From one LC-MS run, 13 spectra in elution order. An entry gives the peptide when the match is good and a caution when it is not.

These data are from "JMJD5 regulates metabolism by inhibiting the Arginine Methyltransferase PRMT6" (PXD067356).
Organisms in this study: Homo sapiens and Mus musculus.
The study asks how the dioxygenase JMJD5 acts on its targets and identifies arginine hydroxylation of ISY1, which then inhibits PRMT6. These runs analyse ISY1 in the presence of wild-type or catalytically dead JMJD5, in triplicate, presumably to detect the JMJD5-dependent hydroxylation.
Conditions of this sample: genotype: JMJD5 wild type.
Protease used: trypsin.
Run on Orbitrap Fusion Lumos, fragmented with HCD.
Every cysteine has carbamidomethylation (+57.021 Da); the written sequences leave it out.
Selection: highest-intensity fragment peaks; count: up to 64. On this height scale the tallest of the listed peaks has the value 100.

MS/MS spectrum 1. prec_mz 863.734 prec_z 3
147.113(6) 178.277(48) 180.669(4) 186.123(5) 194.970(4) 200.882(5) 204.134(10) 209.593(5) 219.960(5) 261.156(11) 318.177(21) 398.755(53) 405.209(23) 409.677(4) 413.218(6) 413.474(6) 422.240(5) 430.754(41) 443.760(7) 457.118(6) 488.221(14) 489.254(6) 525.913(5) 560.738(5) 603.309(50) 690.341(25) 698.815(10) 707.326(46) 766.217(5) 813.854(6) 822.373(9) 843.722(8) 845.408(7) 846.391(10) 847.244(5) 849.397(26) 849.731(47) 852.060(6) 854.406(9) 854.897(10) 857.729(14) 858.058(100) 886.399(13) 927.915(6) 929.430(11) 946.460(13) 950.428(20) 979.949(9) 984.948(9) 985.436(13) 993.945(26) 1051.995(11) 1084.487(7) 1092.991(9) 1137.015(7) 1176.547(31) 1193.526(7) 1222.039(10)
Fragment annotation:
- y1, 147.113
- y2-18, 186.123
- y2, 204.134
- y3, 261.156
- y4, 318.177
- y5, 405.209
- b4, 488.221
- y7, 603.309
- y8, 690.341
- b13-17^2+, 698.815
- b13^2+, 707.326
- b15-17^2+, 813.854
- b15^2+, 822.373
- parent-18^3+, 857.729
- parent-17^3+, 858.058
- b16^2+, 886.399
- y10-17, 929.430
- y10, 946.460
- b17^2+, 950.428
- b18-18^2+, 984.948
- b18-17^2+, 985.436
- b18^2+, 993.945
- b20-17^2+, 1084.487
- b20^2+, 1092.991
- y12, 1176.547
- b23^2+, 1193.526
- b24^2+, 1222.039
Best candidate: [+43.0058]-RSSNPPARSQSSDTEQQSPTSGGGK (0.30)

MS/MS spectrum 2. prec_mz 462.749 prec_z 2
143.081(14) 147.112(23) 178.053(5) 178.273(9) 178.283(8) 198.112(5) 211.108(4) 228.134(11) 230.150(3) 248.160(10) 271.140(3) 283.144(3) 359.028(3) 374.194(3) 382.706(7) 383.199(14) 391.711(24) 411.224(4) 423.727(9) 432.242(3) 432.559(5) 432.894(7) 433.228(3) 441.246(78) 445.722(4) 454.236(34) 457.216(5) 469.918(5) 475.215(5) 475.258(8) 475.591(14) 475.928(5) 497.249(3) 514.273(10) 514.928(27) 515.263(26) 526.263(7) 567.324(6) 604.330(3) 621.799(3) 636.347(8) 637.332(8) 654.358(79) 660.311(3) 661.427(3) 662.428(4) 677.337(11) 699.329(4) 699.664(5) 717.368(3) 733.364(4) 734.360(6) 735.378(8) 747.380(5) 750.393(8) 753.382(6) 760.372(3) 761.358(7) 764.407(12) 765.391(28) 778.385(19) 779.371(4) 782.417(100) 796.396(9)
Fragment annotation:
- b1, 143.081
- y1, 147.112
- y2-18, 230.150
- y2, 248.160
- b2, 271.140
- y6-18^2+, 382.706
- y6-17^2+, 383.199
- y6^2+, 391.711
- y3, 411.224
- parent-17^2+, 454.236
- b4-17, 497.249
- b4, 514.273
- y4, 567.324
- y5-18, 636.347
- y5-17, 637.332
- y5, 654.358
- b5-17, 660.311
- b5, 677.337
- a6, 750.393
- b6-18, 760.372
- b6-17, 761.358
- y6-18, 764.407
- y6-17, 765.391
- b6, 778.385
- y6, 782.417
Best candidate: [+43.0058]-VQSRYTK (0.90)

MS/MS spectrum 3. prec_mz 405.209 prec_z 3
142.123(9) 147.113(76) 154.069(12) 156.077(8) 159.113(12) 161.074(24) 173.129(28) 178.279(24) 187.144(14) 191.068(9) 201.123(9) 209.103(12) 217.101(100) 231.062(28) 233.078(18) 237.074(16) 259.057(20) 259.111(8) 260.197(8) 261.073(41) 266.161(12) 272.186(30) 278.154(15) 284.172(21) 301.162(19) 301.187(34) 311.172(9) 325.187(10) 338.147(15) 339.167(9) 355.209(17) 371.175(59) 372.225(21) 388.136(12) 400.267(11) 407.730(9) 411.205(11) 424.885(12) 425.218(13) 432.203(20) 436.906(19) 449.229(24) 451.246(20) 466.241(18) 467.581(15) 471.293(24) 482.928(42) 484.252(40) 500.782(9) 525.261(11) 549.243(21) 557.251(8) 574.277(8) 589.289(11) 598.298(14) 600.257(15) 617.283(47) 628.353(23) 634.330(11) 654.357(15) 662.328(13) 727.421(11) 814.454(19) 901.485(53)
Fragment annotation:
- y1, 147.113
- y2-18, 266.161
- y2, 284.172
- b2, 301.162
- internal-EAH, 338.147
- y3, 355.209
- b3, 432.203
- y4-18, 466.241
- y4, 484.252
- a5, 589.289
- b5-17, 600.257
- b5, 617.283
- y6, 654.357
Best candidate: [+43.0058]-TRMQGLEAHK (0.80)

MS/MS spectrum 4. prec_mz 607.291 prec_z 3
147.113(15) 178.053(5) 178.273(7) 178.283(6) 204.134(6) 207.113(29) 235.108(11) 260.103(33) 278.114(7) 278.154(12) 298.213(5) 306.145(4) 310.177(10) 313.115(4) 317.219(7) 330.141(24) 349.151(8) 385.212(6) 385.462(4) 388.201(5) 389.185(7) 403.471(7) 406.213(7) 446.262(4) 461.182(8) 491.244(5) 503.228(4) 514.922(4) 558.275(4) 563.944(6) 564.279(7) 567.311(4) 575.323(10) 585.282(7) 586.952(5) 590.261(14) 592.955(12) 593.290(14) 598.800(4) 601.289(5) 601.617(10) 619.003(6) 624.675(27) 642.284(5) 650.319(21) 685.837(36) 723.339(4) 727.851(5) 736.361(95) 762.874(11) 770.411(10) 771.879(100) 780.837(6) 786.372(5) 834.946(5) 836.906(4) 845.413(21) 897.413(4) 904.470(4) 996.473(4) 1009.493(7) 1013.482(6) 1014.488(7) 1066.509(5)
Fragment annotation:
- y1, 147.113
- b2-18, 260.103
- b2, 278.114
- y3, 317.219
- b3, 349.151
- y4, 446.262
- y13^3+, 491.244
- b5-18, 503.228
- y14^3+, 514.922
- y5-17, 558.275
- y15^3+, 563.944
- y15^3+ iso1, 564.279
- b6-18, 590.261
- parent-18^3+, 601.289
- parent-17^3+, 601.617
- y11^2+, 650.319
- y12^2+, 685.837
- y13-17^2+, 727.851
- y13^2+, 736.361
- y14-18^2+, 762.874
- y14^2+, 771.879
- b14^2+, 780.837
- y15-17^2+, 836.906
- y15^2+, 845.413
Best candidate: [+43.0058]-SFATASHRNTEEEGLK (0.90)

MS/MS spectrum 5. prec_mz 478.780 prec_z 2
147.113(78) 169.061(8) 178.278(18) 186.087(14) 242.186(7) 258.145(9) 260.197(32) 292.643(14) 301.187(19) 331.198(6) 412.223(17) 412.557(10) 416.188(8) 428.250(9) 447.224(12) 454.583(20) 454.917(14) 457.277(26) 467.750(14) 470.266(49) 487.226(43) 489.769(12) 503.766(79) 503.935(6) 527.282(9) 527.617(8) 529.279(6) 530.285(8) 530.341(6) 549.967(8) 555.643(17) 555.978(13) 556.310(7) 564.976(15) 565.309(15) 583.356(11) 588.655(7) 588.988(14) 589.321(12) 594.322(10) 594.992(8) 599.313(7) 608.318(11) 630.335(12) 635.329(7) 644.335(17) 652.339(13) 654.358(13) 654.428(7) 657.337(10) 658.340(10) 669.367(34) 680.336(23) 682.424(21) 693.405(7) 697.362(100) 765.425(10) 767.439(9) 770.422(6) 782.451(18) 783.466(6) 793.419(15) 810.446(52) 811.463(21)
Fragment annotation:
- y1, 147.113
- y2-18, 242.186
- y2, 260.197
- b5^2+, 292.643
- b3, 416.188
- parent-17^2+, 470.266
- b4, 487.226
- a6, 669.367
- b6-17, 680.336
- b6, 697.362
- a7, 782.451
- b7-17, 793.419
- b7, 810.446
Best candidate: [+43.0058]-SREAPILK (0.75)

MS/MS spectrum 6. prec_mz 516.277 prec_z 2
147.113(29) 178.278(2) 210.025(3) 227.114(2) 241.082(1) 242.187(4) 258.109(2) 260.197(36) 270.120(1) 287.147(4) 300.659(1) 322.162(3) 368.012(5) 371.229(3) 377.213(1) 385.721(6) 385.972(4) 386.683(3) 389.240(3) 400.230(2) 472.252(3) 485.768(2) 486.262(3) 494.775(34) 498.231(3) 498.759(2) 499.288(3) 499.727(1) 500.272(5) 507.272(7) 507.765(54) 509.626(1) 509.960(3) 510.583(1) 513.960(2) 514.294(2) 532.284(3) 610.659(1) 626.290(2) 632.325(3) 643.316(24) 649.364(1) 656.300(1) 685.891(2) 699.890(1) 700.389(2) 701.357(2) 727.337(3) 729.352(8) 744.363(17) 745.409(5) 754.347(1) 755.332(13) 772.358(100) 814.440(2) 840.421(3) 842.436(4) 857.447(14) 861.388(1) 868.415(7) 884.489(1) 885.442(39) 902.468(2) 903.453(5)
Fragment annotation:
- y1, 147.113
- y2-18, 242.187
- internal-QE, 258.109
- y2, 260.197
- b2-17, 270.120
- b2, 287.147
- b5^2+, 322.162
- y3-18, 371.229
- b6^2+, 386.683
- y3, 389.240
- b3, 400.230
- b4-17, 498.231
- y4-18, 499.288
- y4-17, 500.272
- parent-18^2+, 507.272
- parent-17^2+, 507.765
- b5-17, 626.290
- y5, 632.325
- b5, 643.316
- a6, 744.363
- y6, 745.409
- b6-18, 754.347
- b6-17, 755.332
- b6, 772.358
- a7, 857.447
- b7-17, 868.415
- y7-17, 884.489
- b7, 885.442
Best candidate: [+43.0058]-SRLDQELK (0.90)

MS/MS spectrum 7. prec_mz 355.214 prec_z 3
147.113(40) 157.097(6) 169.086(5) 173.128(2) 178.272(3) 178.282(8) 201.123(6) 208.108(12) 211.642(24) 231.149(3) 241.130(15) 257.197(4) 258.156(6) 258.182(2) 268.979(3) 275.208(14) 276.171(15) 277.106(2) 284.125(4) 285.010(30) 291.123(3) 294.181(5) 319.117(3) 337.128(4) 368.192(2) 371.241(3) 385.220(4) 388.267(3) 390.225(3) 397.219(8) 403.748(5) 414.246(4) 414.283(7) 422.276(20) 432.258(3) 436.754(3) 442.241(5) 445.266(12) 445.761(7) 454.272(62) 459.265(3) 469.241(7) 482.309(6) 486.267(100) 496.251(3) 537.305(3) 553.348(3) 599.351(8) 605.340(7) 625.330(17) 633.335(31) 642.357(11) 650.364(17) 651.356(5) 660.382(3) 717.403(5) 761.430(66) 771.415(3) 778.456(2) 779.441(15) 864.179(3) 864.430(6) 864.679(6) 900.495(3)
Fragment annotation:
- y1, 147.113
- b1, 157.097
- y3^2+, 211.642
- y2-18, 257.197
- y2-17, 258.182
- y2, 275.208
- internal-TRL, 371.241
- internal-RLD, 385.220
- b3-17, 397.219
- y6^2+, 403.748
- b3, 414.246
- y3, 422.276
- y7-18^2+, 445.266
- y7-17^2+, 445.761
- y7^2+, 454.272
- b7^2+, 459.265
- internal-TRLD, 486.267
- y4, 537.305
- b5-17, 625.330
- b5, 642.357
- b6-18, 771.415
- b7-17, 900.495
Best candidate: [+43.0058]-ITRLDFKK (0.90)

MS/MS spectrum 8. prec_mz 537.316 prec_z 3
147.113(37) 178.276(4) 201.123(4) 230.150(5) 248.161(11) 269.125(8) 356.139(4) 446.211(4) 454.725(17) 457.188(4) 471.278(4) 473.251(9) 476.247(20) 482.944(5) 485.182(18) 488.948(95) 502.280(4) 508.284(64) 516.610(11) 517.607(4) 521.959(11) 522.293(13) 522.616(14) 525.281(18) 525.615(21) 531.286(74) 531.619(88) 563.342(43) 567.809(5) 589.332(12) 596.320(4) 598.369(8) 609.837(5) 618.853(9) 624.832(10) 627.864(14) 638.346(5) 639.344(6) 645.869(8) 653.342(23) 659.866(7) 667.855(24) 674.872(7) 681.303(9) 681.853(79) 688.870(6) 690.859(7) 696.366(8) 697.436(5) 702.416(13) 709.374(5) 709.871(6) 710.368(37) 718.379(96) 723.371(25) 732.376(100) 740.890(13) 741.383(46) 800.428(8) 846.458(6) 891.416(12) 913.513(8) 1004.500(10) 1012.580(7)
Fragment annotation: none made
Best candidate: no peptide assigned

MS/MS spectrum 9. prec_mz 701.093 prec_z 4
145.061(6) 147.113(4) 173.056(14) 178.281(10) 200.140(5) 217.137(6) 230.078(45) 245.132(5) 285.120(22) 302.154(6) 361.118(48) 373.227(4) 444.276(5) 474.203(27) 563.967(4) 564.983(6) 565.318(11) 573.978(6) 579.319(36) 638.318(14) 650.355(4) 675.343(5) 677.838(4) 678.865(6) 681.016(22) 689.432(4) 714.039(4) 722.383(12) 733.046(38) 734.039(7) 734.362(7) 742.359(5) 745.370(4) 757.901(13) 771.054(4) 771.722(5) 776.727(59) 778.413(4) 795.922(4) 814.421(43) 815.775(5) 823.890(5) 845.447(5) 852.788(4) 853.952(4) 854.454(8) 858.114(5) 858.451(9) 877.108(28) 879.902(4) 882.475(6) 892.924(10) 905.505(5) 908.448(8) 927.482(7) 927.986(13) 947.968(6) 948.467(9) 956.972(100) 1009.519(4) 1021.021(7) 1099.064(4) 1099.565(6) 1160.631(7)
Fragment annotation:
- a1, 145.061
- y1, 147.113
- b1, 173.056
- internal-ML-28, 217.137
- b2, 230.078
- internal-ML, 245.132
- internal-GML, 302.154
- b3, 361.118
- y7^2+, 444.276
- b4, 474.203
- y18^3+, 638.318
- y11^2+, 650.355
- y12^2+, 678.865
- y19^3+, 681.016
- y20^3+, 714.039
- y13^2+, 722.383
- y21^3+, 733.046
- y14^2+, 757.901
- y22^3+, 776.727
- y23^3+, 814.421
- y25^3+, 877.108
- y17^2+, 908.448
- y18-18^2+, 947.968
- y18-17^2+, 948.467
- y18^2+, 956.972
- y19^2+, 1021.021
- y21^2+, 1099.064
- y21^2+ iso1, 1099.565
Best candidate: [+43.0058]-EGMLMGVKPGEDASGPAEDLVRRSEK (0.90)

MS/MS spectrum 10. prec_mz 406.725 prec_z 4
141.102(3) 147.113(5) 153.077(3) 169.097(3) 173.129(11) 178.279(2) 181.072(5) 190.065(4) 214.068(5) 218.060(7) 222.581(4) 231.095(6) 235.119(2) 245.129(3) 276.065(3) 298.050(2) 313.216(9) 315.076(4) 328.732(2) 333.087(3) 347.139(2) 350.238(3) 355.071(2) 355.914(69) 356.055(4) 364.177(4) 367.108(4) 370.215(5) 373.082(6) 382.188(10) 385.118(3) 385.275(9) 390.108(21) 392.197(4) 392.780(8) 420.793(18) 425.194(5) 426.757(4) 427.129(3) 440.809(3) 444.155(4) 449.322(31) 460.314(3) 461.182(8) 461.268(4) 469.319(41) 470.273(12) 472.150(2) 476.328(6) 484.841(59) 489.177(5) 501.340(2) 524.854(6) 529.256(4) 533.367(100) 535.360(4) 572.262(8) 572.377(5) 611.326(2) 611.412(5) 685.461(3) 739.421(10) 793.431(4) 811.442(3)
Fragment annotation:
- y1, 147.113
- a1, 153.077
- b1, 181.072
- y6^2+, 370.215
- b3, 425.194
- y7^2+, 426.757
- y8-18^2+, 461.268
- y8^2+, 470.273
- b4, 572.262
- y6, 739.421
Best candidate: [+43.0058]-HPFFLSLGERIHK (0.25)

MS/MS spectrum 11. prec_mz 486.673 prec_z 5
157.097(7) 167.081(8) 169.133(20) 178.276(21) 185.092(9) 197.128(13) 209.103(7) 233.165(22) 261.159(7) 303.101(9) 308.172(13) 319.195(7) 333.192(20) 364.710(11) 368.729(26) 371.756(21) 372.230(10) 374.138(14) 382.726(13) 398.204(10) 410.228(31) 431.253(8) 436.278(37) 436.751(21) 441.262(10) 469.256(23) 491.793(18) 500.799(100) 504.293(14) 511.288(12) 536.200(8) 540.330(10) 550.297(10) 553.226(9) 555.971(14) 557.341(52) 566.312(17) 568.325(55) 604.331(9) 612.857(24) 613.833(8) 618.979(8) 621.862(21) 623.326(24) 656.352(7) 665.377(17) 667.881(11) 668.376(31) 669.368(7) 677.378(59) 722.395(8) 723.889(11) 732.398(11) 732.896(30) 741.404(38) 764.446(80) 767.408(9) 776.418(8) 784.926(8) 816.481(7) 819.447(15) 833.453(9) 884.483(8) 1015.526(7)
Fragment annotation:
- internal-PS-28, 157.097
- internal-PS-18, 167.081
- internal-VP-28, 169.133
- internal-PS, 185.092
- internal-VP, 197.128
- internal-AH, 209.103
- a2, 233.165
- b2, 261.159
- internal-AHV, 308.172
- b6^2+, 333.192
- y6^2+, 371.756
- b7^2+, 382.726
- b8^2+, 431.253
- y7^2+, 436.278
- a4, 441.262
- b4, 469.256
- y8-18^2+, 491.793
- y8^2+, 500.799
- a5, 540.330
- internal-PSQQ[-17.0265]E, 553.226
- y14^3+, 555.971
- y9^2+, 557.341
- b5, 568.325
- y10-18^2+, 612.857
- y10^2+, 621.862
- b6, 665.377
- y11-18^2+, 668.376
- y11^2+, 677.378
- y12-18^2+, 732.398
- y12-17^2+, 732.896
- y12^2+, 741.404
- b7, 764.446
- y13-17^2+, 776.418
- y13^2+, 784.926
- y14^2+, 833.453
Best candidate: FIAHVPVPSQQ[-17.0265]EIEEALVRRK (0.70)

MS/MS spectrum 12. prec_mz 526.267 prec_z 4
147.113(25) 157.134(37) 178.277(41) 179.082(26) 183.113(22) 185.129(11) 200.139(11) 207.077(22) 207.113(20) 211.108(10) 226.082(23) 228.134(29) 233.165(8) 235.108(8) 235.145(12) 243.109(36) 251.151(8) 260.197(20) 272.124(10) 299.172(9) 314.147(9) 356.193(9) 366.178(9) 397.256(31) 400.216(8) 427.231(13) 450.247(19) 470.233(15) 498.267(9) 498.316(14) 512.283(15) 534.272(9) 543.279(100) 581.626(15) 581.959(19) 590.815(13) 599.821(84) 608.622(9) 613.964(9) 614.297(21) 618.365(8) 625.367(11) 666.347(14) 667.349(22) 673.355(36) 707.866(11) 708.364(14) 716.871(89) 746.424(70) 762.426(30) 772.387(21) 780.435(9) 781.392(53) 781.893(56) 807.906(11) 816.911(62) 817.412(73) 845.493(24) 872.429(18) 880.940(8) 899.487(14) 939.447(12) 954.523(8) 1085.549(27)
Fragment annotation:
- y1, 147.113
- a2, 200.139
- internal-SF-28, 207.113
- b2, 228.134
- internal-SF, 235.108
- internal-NQ, 243.109
- internal-HL, 251.151
- y2, 260.197
- internal-NQA, 314.147
- internal-LNQ, 356.193
- internal-HLD, 366.178
- y3, 397.256
- y10^3+, 400.216
- internal-LNQA, 427.231
- y7^2+, 450.247
- b4, 470.233
- y4, 512.283
- y9-18^2+, 534.272
- y9^2+, 543.279
- y10-18^2+, 590.815
- y10^2+, 599.821
- y5, 625.367
- y11^2+, 673.355
- y12-18^2+, 707.866
- y12-17^2+, 708.364
- y12^2+, 716.871
- y6, 762.426
- y13-18^2+, 772.387
- y13^2+, 781.392
- y13^2+ iso1, 781.893
- y14-18^2+, 807.906
- y14^2+, 816.911
- y14^2+ iso1, 817.412
- y15-17^2+, 872.429
- y15^2+, 880.940
- y7, 899.487
- y9, 1085.549
Best candidate: [+43.0058]-ALNQAESFIGEHHLDHLK (0.65)

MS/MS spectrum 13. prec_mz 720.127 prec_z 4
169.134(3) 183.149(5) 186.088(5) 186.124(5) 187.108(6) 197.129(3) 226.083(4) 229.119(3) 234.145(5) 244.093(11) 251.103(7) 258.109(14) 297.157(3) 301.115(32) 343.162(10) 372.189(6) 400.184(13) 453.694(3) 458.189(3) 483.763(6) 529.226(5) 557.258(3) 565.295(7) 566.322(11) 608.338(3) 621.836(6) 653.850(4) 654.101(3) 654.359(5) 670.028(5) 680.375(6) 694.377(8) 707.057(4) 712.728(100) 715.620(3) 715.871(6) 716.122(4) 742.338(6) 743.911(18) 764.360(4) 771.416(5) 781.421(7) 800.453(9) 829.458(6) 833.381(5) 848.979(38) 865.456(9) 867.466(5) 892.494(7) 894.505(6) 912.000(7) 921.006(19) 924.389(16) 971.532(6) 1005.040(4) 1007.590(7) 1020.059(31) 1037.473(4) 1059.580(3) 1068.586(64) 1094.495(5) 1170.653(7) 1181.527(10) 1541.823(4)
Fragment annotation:
- internal-VP-28, 169.134
- b2, 186.088
- internal-VP, 197.129
- internal-EN-18, 226.083
- internal-VE, 229.119
- internal-EN, 244.093
- b3, 301.115
- internal-VEN, 343.162
- a4, 372.189
- b4, 400.184
- internal-DVEN, 458.189
- b5, 529.226
- y10^2+, 654.359
- y17^3+, 680.375
- y18^3+, 712.728
- parent-18^4+, 715.620
- parent-17^4+, 715.871
- parent-17^4+ iso1, 716.122
- b7, 742.338
- y12^2+, 771.416
- y6, 781.421
- y14^2+, 865.456
- y7, 894.505
- y16^2+, 971.532
- y8, 1007.590
- y17^2+, 1020.059
- y18-18^2+, 1059.580
- y18^2+, 1068.586
- y9, 1170.653
- y12, 1541.823
Best candidate: [+43.0058]-AADVENVPPVISTPHHYLISIYRDK (0.85)